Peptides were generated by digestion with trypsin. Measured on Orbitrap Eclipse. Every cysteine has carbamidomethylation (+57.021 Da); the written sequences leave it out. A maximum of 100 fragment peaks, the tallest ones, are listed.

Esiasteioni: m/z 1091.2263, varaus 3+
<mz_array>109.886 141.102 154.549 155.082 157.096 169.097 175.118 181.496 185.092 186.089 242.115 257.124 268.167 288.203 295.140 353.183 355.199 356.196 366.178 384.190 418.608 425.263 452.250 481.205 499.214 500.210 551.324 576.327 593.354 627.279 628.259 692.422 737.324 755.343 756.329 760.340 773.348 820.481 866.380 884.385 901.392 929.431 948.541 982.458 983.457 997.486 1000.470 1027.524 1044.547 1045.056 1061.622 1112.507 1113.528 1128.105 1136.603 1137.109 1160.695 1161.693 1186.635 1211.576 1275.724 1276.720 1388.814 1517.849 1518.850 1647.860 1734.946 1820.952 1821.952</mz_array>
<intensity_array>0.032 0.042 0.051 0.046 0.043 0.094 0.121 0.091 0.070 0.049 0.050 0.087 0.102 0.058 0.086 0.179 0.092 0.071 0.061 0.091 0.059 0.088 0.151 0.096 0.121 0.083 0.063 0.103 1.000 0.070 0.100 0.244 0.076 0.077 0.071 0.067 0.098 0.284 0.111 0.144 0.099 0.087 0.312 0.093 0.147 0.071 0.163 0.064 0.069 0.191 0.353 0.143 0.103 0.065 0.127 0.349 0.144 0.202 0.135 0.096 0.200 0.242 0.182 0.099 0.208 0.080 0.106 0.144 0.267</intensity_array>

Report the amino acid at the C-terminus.
R = arginine.

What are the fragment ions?
175.118 y1, 288.203 y2, 425.263 y3, 593.354 y5, 692.422 y6, 820.481 y7, 948.541 y8, 1061.622 y9, 1160.695 y10, 1275.724 y11, 1388.814 y12, 1517.849 y13, 1820.952 y16, 1044.547 y19^2, 1136.603 y21^2, 773.348 b8, 901.392 b9, 1000.470 b10, 576.327 y5-17, 1128.105 y21-17^2, 384.190 b5-18, 499.214 b6-17, 627.279 b7-18, 628.259 b7-17, 755.343 b8-18, 756.329 b8-17, 884.385 b9-17, 982.458 b10-18, 983.457 b10-17, 141.102 int(PA-28), 157.096 int(PS-28), 169.097 int(PA), 185.092 int(PS), 186.089 int(AN), 257.124 int(QQ), 268.167 int(PAV), 353.183 int(PSPA), 355.199 int(SPAV), 356.196 int(QQV), 452.250 int(PSPAV), 500.210 int(NEQQ), 1161.693 y10 13C, 1276.720 y11 13C, 1821.952 y16 13C

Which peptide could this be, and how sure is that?
* AGTTANEQQVPSPAVSSEELDVLQQVPAHLR - very strong, 99%

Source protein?
Uncharacterized protein (TGME49_225690, S8G5U5), residues 965 to 995.

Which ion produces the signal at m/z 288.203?
mz=288.203; ion=y2; description=the last 2 residues (LR), charge 1+

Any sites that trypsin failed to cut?
Zero missed sites.